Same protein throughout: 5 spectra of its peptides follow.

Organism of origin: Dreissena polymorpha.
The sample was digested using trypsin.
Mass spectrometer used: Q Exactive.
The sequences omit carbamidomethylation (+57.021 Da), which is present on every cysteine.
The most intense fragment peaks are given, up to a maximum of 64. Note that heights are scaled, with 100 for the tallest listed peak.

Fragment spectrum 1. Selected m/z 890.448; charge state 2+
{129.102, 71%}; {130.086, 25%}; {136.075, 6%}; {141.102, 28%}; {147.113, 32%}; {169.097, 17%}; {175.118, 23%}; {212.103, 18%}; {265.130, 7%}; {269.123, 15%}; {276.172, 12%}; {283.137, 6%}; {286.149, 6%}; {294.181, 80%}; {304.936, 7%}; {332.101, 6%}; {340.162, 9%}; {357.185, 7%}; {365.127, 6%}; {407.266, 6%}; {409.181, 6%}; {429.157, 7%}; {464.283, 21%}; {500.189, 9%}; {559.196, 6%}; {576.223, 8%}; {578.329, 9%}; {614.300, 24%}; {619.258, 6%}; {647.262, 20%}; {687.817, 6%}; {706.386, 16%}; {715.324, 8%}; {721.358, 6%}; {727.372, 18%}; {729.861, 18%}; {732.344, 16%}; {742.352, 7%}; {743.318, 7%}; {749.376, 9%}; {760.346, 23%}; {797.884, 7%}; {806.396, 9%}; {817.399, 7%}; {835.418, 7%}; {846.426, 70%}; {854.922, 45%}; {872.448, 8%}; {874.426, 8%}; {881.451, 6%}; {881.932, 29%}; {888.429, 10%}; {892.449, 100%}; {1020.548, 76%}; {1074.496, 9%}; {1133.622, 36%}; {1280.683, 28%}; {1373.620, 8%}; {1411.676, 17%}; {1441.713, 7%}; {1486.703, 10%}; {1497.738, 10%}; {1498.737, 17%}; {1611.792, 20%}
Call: APNGCFLKGEQNGLFK (99%)
Peak identities: 129.102 is y1-H2O, 130.086 is y1-NH3, 141.102 is a2, 147.113 is y1, 169.097 is b2, 212.103 is int. PN, 265.130 is b3-H2O, 269.123 is int. PNG, 276.172 is y2-H2O, 283.137 is b3, 294.181 is y2, 332.101 is int. NGC, 340.162 is b4, 365.127 is int. GCF, 407.266 is y3, 464.283 is y4, 500.189 is b5, 576.223 is int. PNGCF, 578.329 is y5, 647.262 is b6, 706.386 is y6, 732.344 is a7, 743.318 is b7-NH3, 749.376 is y13++, 760.346 is b7, 797.884 is y14-NH3++, 806.396 is y14++, 817.399 is b15++, 835.418 is y7, 846.426 is y15-NH3++, 854.922 is y15++, 874.426 is y8-H2O, 881.451 is parent-H2O++, 881.932 is parent-NH3++, 888.429 is b8, 892.449 is y8, 1020.548 is y9, 1074.496 is b10, 1133.622 is y10, 1280.683 is y11, 1373.620 is b13, 1486.703 is b14, 1497.738 is y13, 1498.737 is y13 M+1, 1611.792 is y14

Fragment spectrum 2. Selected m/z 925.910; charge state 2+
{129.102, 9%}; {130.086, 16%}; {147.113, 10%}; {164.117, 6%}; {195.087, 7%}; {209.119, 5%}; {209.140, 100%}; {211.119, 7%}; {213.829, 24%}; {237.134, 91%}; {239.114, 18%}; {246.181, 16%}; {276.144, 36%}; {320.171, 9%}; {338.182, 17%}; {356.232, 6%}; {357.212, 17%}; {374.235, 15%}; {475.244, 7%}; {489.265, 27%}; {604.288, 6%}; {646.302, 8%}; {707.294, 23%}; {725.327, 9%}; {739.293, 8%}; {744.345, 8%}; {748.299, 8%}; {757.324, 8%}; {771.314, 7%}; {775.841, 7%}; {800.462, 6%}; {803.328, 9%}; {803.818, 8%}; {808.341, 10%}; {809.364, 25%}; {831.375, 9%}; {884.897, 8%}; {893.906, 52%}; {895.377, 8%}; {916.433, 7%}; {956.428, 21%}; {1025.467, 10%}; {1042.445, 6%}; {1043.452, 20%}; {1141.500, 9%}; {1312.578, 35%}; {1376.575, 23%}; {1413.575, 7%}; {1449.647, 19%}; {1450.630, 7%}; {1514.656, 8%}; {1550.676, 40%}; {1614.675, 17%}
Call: HVTHGNYFSGM[+15.9949]DDQVK (99%)
Peak identities: 129.102 is y1-H2O, 130.086 is y1-NH3, 147.113 is y1, 195.087 is int. HG, 209.140 is a2, 211.119 is int. TH-CO, 237.134 is b2, 239.114 is int. TH, 246.181 is y2, 320.171 is b3-H2O, 338.182 is b3, 357.212 is y3-NH3, 374.235 is y3, 475.244 is b4, 489.265 is y4, 604.288 is y5, 646.302 is b6, 739.293 is b13++, 744.345 is y7-CH4SO, 757.324 is y13++, 803.328 is b14++, 808.341 is y7, 809.364 is b7, 831.375 is y8-CH4SO, 893.906 is parent-CH4SO++, 895.377 is y8, 956.428 is b8, 1025.467 is b9-H2O, 1042.445 is y9, 1043.452 is b9, 1312.578 is y12-CH4SO, 1376.575 is y12, 1413.575 is b13-CH4SO, 1550.676 is y14-CH4SO, 1614.675 is y14

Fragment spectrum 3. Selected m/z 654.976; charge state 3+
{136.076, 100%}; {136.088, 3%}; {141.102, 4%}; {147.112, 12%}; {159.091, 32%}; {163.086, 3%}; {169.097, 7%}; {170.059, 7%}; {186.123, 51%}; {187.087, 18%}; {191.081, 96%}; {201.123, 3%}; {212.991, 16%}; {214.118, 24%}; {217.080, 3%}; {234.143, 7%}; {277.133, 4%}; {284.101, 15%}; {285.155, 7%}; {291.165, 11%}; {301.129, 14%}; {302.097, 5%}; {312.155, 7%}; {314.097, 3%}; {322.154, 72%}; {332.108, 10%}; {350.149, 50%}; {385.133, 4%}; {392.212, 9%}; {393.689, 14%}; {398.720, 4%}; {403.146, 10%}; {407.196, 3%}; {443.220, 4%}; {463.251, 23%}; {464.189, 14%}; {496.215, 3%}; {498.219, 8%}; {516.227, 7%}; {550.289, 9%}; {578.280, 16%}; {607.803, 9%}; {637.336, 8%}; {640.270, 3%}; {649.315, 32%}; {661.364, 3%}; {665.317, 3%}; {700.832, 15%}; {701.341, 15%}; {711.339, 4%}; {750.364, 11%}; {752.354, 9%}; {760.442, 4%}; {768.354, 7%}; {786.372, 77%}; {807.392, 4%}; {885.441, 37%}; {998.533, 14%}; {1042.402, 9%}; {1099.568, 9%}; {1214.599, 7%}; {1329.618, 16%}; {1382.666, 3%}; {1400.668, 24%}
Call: YWNVADDTLVHADATGSK (99%)
Peak identities: 136.076 is imm. Y, 147.112 is y1, 159.091 is imm. W, 186.123 is int. NV-CO, 214.118 is int. NV, 217.080 is int. DT, 234.143 is y2, 285.155 is int. NVA, 291.165 is y3, 301.129 is int. WN, 302.097 is int. ADD, 314.097 is int. DDT-H2O, 322.154 is a2, 332.108 is int. DDT, 350.149 is b2, 392.212 is y4, 393.689 is y8++, 403.146 is int. ADDT, 443.220 is y9++, 463.251 is y5, 464.189 is b3, 550.289 is y11++, 578.280 is y6, 607.803 is y12++, 649.315 is y7, 665.317 is y13++, 700.832 is y14++, 750.364 is y15++, 768.354 is y8-H2O, 786.372 is y8, 807.392 is y16++, 885.441 is y9, 998.533 is y10, 1099.568 is y11, 1214.599 is y12, 1329.618 is y13, 1382.666 is y14-H2O, 1400.668 is y14

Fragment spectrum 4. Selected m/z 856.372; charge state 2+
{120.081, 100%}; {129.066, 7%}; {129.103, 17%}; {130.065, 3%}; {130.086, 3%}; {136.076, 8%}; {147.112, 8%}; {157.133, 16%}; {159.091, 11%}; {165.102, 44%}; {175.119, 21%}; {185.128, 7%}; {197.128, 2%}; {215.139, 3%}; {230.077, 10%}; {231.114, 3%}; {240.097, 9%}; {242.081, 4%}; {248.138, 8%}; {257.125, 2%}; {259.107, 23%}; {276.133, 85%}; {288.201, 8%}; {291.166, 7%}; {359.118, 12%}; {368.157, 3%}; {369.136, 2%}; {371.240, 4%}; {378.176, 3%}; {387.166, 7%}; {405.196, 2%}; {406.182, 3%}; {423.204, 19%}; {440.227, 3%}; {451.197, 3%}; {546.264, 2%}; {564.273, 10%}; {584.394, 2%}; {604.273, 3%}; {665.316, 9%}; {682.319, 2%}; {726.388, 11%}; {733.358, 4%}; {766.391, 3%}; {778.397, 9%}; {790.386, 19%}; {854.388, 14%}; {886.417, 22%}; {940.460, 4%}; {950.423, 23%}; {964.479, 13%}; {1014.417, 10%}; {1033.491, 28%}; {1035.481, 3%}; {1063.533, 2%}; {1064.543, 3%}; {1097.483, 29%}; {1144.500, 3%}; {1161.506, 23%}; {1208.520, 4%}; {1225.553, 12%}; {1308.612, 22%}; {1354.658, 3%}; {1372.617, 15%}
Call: FQFQFCGGSM[+15.9949]M[+15.9949]AIR (99%)
Peak identities: 120.081 is imm. F, 157.133 is int. AI-CO, 175.119 is y1, 185.128 is int. AI, 248.138 is a2, 259.107 is b2-NH3, 276.133 is b2, 288.201 is y2, 405.196 is b3-H2O, 406.182 is b3-NH3, 423.204 is b3, 790.386 is y8-CH4SO, 854.388 is y8, 950.423 is y9-CH4SO, 1014.417 is y9, 1097.483 is y10-CH4SO, 1161.506 is y10, 1225.553 is y11-CH4SO, 1372.617 is y12-CH4SO

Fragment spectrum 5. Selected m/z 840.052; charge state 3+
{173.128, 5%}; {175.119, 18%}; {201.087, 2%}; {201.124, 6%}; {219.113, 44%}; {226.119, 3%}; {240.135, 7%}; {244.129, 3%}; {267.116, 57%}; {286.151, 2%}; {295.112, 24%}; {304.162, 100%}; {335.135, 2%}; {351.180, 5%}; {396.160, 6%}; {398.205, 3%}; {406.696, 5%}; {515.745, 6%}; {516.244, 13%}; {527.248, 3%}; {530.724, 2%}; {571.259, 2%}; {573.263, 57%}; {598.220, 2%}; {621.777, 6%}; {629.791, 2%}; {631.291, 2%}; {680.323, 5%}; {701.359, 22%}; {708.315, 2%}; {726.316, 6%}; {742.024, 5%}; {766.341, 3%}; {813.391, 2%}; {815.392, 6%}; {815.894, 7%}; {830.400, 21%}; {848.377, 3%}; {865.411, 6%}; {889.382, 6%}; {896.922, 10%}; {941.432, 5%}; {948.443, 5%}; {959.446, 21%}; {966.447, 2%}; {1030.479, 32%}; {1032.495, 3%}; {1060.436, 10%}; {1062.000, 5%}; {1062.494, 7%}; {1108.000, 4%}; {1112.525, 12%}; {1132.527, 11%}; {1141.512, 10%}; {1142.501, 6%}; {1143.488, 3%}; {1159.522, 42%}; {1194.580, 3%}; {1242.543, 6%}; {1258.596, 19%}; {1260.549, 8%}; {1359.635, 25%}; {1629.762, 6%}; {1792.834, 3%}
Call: YMTSDKYGNVTVEAEEKGPDER (99%)
Peak identities: 173.128 is int. VT-CO, 175.119 is y1, 201.087 is int. EA, 201.124 is int. VT, 244.129 is int. DK, 267.116 is a2, 286.151 is y2-H2O, 295.112 is b2, 304.162 is y2, 335.135 is int. YGN, 351.180 is y6++, 396.160 is b3, 398.205 is int. KGPD, 406.696 is y7-H2O++, 515.745 is y9++, 516.244 is y4, 530.724 is b9++, 571.259 is b10-H2O++, 573.263 is y5, 598.220 is b5, 621.777 is b11-H2O++, 629.791 is y11++, 680.323 is b12++, 701.359 is y6, 726.316 is b6, 742.024 is y20+++, 815.392 is y15++, 815.894 is y15++ M+1, 830.400 is y7, 889.382 is b7, 896.922 is y16++, 941.432 is y8-H2O, 959.446 is y8, 1030.479 is y9, 1060.436 is b9, 1062.000 is y19++, 1062.494 is y19++ M+1, 1108.000 is b20++, 1112.525 is y20++, 1141.512 is b10-H2O, 1142.501 is b10-NH3, 1159.522 is b10, 1242.543 is b11-H2O, 1258.596 is y11, 1260.549 is b11, 1359.635 is b12, 1629.762 is y15, 1792.834 is y16

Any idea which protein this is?
Fascin (DPMN_023724, A0A9D4LMM8).

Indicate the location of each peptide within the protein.
YMTSDKYGNVTVEAEEKGPDER (70-91), HVTHGNYFSGMDDQVK (106-121), YWNVADDTLVHADATGSK (433-450), FQFQFCGGSMMAIR (451-464), APNGCFLKGEQNGLFK (465-480).

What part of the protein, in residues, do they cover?
The peptides cover 86 of the 494 residues, i.e. 17%.